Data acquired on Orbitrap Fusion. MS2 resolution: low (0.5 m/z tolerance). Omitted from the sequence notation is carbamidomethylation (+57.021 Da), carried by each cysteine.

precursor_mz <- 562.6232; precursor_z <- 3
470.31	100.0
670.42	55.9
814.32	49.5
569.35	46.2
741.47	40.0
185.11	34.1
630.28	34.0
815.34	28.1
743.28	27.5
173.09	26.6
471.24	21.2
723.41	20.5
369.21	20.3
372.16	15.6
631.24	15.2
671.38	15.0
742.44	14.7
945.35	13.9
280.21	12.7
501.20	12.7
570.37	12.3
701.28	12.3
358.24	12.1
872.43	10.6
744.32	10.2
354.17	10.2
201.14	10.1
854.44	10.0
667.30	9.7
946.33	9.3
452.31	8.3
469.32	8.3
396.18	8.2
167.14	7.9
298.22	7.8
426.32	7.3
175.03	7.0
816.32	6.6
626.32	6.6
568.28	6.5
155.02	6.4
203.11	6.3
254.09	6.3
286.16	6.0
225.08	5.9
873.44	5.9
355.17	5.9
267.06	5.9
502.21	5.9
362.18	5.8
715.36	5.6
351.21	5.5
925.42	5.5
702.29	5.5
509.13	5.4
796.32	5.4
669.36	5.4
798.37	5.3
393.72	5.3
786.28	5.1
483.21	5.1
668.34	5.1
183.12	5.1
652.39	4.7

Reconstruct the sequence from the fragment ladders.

The neutral mass of the precursor (m/z 562.6232, 3+) is 1684.848 Da.

Beginning at water plus a proton (19.018), read the y ions from the C-terminus:
y? 185.11: +166.09 = unidentified residues
y? 298.22: +113.11 = L/I
y? 369.21: +70.99 = A
y? 470.31: +101.10 = T
y? 569.35: +99.04 = V
y? 670.42: +101.07 = T
y? 741.47: +71.05 = A
y? 872.43: +130.96 = M
Between the last y ion and the whole peptide (MH+): 813.43 = unidentified residues

The b series goes from the N-terminus, and its starting value is a proton (1.007):
b? 372.16: +371.15 = unidentified residues
b? 501.20: +129.04 = E
b? 630.28: +129.08 = E
b? 743.28: +113.00 = L/I
b? 814.32: +71.04 = A
b? 945.35: +131.03 = M

Sequence with mass gaps: {371.15}EELAMATVTAL{166.09}. L stands for leucine or isoleucine, which have the same mass.

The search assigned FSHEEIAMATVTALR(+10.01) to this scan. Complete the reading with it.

371.15: FSH, 371.159 by calculation
166.09: R(+10.01), 166.109 by calculation
Calculated mass 1684.848 Da; observed 1684.848 Da.

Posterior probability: 99%
Fragment matches:
470.31 → y4
670.42 → y6
814.32 → b7
569.35 → y5
741.47 → y7
185.11 → y1
630.28 → b5
815.34 → b7 13C
743.28 → b6
471.24 → y4 13C
723.41 → y7-H2O
369.21 → y3
372.16 → b3
631.24 → b5 13C
671.38 → y6 13C
742.44 → y7 13C
945.35 → b8
280.21 → y2-H2O
501.20 → b4
570.37 → y5 13C
872.43 → y8
744.32 → b6 13C
354.17 → b3-H2O
854.44 → y8-H2O
946.33 → b8 13C
452.31 → y4-H2O
167.14 → y1-H2O
298.22 → y2
873.44 → y8 13C
715.36 → a6
351.21 → y3-H2O
796.32 → b7-H2O
483.21 → b4-H2O
652.39 → y6-H2O